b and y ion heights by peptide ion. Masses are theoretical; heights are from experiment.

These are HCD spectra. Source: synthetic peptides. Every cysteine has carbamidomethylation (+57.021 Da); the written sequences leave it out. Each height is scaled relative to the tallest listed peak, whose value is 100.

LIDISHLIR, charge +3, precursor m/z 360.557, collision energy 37
175.119 | 74 y1; 227.175 | 12 b2;
269.677 | 57 y4(2+); 288.203 | 38 y2;
313.193 | 26 y5(2+); 340.192 | 1 b6(2+);
342.202 | 2 b3; 369.735 | 3 y6(2+);
401.287 | 92 y3; 427.248 | 3 y7(2+);
538.346 | 40 y4; 625.378 | 100 y5;
679.377 | 2 b6; 738.462 | 16 y6;
853.489 | 21 y7

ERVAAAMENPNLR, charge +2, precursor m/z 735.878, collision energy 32
175.119 | 40 y1; 286.151 | 9 b2;
499.299 | 16 y4; 613.342 | 31 y5;
671.356 | 100 y12(2+); 858.414 | 26 b8;
873.425 | 18 y7; 944.462 | 27 y8;
972.457 | 31 b9; 1015.499 | 28 y9;
1069.510 | 35 b10; 1086.536 | 11 y10;
1185.604 | 29 y11; 1296.636 | 18 b12

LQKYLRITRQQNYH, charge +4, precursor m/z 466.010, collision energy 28
156.077 | 32 y1; 242.150 | 10 b2;
319.140 | 1 y2; 405.883 | 1 y9(3+);
423.204 | 1 y6(2+); 443.578 | 1 y10(3+);
497.932 | 11 y11(3+); 514.967 | 4 b12(3+);
530.270 | 1 y8(2+); 540.630 | 100 y12(3+);
569.321 | 3 b13(3+); 583.317 | 39 y13(3+);
664.863 | 1 y10(2+); 746.394 | 6 y11(2+);
771.947 | 3 b12(2+)

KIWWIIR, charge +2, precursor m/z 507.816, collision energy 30
175.119 | 9 y1; 242.186 | 9 b2;
288.203 | 4 y2; 294.187 | 1 y4(2+);
387.227 | 2 y5(2+); 401.287 | 9 y3;
428.266 | 4 b3; 443.769 | 1 y6(2+);
587.366 | 28 y4; 614.345 | 1 b4;
727.429 | 1 b5; 773.446 | 100 y5;
840.513 | 1 b6; 886.530 | 32 y6

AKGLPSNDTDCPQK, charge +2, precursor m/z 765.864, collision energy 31
147.113 | 2 y1; 200.139 | 11 b2;
257.161 | 7 b3; 275.171 | 1 y2;
370.245 | 16 b4; 372.224 | 11 y3;
467.298 | 1 b5; 532.255 | 18 y4;
554.330 | 1 b6; 581.246 | 16 y10(2+);
637.788 | 2 y11(2+); 647.282 | 3 y5;
730.346 | 8 y13(2+); 748.329 | 8 y6;
783.400 | 2 b8; 863.356 | 3 y7;
977.399 | 4 y8; 999.474 | 8 b10;
1064.431 | 7 y9; 1159.505 | 6 b11;
1161.484 | 100 y10; 1274.568 | 3 y11;
1331.590 | 16 y12; 1384.616 | 1 b13

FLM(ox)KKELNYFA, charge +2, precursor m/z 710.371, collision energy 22
237.123 | 12 y2; 261.160 | 10 b2;
400.187 | 6 y3; 408.195 | 8 b3;
510.781 | 5 b8(2+); 580.294 | 19 y9(2+);
592.313 | 41 b9(2+); 636.836 | 6 y10(2+);
665.847 | 100 b10(2+); 906.512 | 10 b7;
1012.546 | 9 y8; 1020.555 | 9 b8;
1183.618 | 8 b9

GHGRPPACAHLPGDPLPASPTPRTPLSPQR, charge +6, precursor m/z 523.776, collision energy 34
175.119 | 9 y1; 195.088 | 7 b2;
200.619 | 2 y3(2+); 225.122 | 1 b7(3+);
244.135 | 1 y4(2+); 252.109 | 1 b3;
303.178 | 1 y2; 347.831 | 2 b10(3+);
385.526 | 2 b11(3+); 400.230 | 7 y3;
408.210 | 3 b4; 417.239 | 4 y11(3+);
436.884 | 4 b13(3+); 446.249 | 1 y12(3+);
452.714 | 3 b9(2+); 475.226 | 100 b14(3+);
487.262 | 5 y4; 502.279 | 9 y14(3+);
507.577 | 14 b15(3+); 521.243 | 40 b10(2+);
526.304 | 29 y9(2+); 545.272 | 2 b16(3+);
576.828 | 9 y10(2+); 577.785 | 35 b11(2+);
600.346 | 1 y5; 625.354 | 56 y11(2+);
654.823 | 2 b13(2+); 668.870 | 33 y12(2+);
673.353 | 1 b7; 697.399 | 4 y6;
704.389 | 23 y13(2+); 712.336 | 64 b14(2+);
745.406 | 2 y21(3+); 752.915 | 48 y14(2+);
760.862 | 9 b15(2+); 798.447 | 3 y7;
817.404 | 8 b16(2+); 904.421 | 4 b9;
1041.479 | 2 b10; 1154.564 | 3 b11

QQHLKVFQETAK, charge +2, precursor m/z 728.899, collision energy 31
147.113 | 34 y1; 218.150 | 36 y2;
257.124 | 22 b2; 319.198 | 45 y3;
394.183 | 44 b3; 448.240 | 24 y4;
507.267 | 18 b4; 532.311 | 4 y9(2+);
569.804 | 2 b9(2+); 576.299 | 22 y5;
600.840 | 100 y10(2+); 620.328 | 2 b10(2+);
635.362 | 6 b5; 655.846 | 21 b11(2+);
664.870 | 8 y11(2+); 723.367 | 68 y6;
734.431 | 7 b6; 822.436 | 66 y7;
881.499 | 4 b7; 950.531 | 99 y8;
1009.558 | 4 b8; 1063.615 | 55 y9;
1138.600 | 6 b9; 1200.674 | 58 y10;
1239.648 | 3 b10; 1310.685 | 3 b11

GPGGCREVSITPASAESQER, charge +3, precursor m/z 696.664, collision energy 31
155.081 | 3 b2; 175.119 | 7 y1;
212.103 | 1 b3; 269.124 | 1 b4;
304.162 | 1 y2; 357.653 | 3 b7(2+);
407.187 | 11 b8(2+); 432.220 | 1 y3;
450.703 | 33 b9(2+); 487.731 | 41 y9(2+);
507.245 | 12 b10(2+); 519.252 | 12 y4;
538.254 | 9 y10(2+); 557.769 | 17 b11(2+);
606.296 | 3 b12(2+); 641.814 | 3 b13(2+);
648.295 | 13 y5; 685.330 | 3 b14(2+);
687.847 | 5 y13(2+); 714.299 | 3 b7;
719.332 | 15 y6; 785.370 | 2 b16(2+);
806.364 | 43 y7; 813.367 | 6 b8;
877.401 | 24 y8; 900.399 | 14 b9;
957.437 | 4 b19(2+); 967.455 | 3 y18(2+);
974.454 | 100 y9; 1013.483 | 17 b10;
1075.501 | 12 y10; 1114.531 | 21 b11;
1282.621 | 2 b13

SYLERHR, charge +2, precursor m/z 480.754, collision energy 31
175.119 | 100 y1; 251.103 | 33 b2;
299.164 | 1 y4(2+); 312.178 | 24 y2;
355.706 | 10 y5(2+); 364.187 | 7 b3;
393.698 | 3 b6(2+); 437.238 | 6 y6(2+);
468.279 | 5 y3; 493.229 | 3 b4;
597.322 | 5 y4; 649.330 | 38 b5;
710.406 | 7 y5; 786.389 | 47 b6